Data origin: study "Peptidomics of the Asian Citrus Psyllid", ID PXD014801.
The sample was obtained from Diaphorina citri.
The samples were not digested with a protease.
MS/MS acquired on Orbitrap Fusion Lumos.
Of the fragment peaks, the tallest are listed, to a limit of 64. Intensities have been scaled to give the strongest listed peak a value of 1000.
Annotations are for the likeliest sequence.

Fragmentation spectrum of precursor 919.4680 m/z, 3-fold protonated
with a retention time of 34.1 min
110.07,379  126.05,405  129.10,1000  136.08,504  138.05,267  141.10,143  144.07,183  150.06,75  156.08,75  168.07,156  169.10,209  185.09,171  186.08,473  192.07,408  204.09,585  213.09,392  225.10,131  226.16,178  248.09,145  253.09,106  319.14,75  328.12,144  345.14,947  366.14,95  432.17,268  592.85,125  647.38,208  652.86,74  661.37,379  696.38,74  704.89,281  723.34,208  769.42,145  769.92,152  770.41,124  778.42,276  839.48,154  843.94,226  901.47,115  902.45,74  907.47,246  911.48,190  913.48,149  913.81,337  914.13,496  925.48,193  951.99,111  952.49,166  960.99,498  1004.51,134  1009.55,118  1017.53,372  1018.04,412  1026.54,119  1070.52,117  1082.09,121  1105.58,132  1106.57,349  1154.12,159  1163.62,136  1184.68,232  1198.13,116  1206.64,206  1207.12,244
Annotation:
imm(H) 110.07
imm(Y) 136.08
internal SP 185.09
internal PD 213.09
internal HS 225.10
b2 226.16
y2 248.09
internal DH 253.09
y3-NH3 328.12
y3 345.14
y4 432.17
b10++ 592.85
b11-NH3++ 652.86
b11++ 661.37
b12-NH3++ 696.38
b12++ 704.89
y6 723.34
b13-H2O++ 769.42
b13-NH3++ 769.92
b13++ 778.42
b14++ 843.94
y8 907.47
prec-H2O+++ 913.48
prec-NH3+++ 913.81
b15++ 925.48
b16-H2O++ 951.99
b16-NH3++ 952.49
b16++ 960.99
b17++ 1017.53
y9 1070.52
b19-H2O++ 1154.12
b10 1184.68
b20-NH3++ 1198.13
b20++ 1206.64
Suggested sequence: KPIVREFKADHSFMYAIKYSPDN - 99%
Monoisotopic mass: 2755.3792 Da
Error: +1.1 ppm
Bonds covered: 12 of 22
Source protein: Uncharacterized protein LOC113471532 (LOC113471532, A0A3Q0JIL5)
Residues: 86-108
Residues whose order the peaks leave open: K1-P2, I3-D10, K18-Y19, D22-N23